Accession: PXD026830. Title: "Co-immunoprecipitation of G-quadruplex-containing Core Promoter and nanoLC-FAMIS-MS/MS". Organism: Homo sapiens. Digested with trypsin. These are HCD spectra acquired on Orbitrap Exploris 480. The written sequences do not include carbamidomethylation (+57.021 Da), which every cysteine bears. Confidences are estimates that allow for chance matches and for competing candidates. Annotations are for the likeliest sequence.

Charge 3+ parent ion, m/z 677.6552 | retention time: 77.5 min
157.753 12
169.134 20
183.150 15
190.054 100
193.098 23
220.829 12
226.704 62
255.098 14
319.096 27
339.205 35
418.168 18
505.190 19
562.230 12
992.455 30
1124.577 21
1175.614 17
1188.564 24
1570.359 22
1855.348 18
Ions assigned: 190.054 -> b1, 255.098 -> b2-CH4SO, 319.096 -> b2, 339.205 -> PLQ internal, 418.168 -> b3, 505.190 -> b4, 992.455 -> y8, 1124.577 -> y10-CH4SO, 1188.564 -> y10
Shortlist:
* [Acetyl]-M[Oxidation]EVSPLQPVNENM[Oxidation]QVNK [highly likely, 90%]
PTMs: acetylation on the N-terminus, oxidation on M1 and oxidation on M13; Molecular formula: C84H139N23O31S2; Precursor mass error: -0.5 ppm; Explained intensity: 57%; Backbone bonds with an ion: 6 of 16; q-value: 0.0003; From protein: DNA topoisomerase 2-alpha (TOP2A, P11388); Protein positions: 1-17; Organism: Homo sapiens; Observed mass: 2029.944 Da